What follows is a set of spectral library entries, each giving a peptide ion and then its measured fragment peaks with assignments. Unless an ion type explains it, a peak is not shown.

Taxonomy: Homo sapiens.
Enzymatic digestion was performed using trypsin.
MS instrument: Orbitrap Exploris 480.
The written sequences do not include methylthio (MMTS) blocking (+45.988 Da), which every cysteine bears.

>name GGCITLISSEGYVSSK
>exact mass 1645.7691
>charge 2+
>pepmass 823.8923
136.076 14 [imm(Y)]
147.113 8 [y1]
215.139 8 [int. IT]
264.048 23 [b3]
321.177 22 [y3]
349.135 11 [a4]
377.133 6 [b4]
420.246 12 [y4]
460.167 24 [b5-H2O]
478.176 11 [b5]
573.253 23 [b6-H2O]
583.308 7 [y5]
591.265 11 [b6]
640.331 18 [y6]
769.377 8 [y7]
856.401 25 [y8]
943.437 100 [y9]
1056.525 74 [y10]
1169.610 35 [y11]
1270.654 37 [y12]
How sure: 99%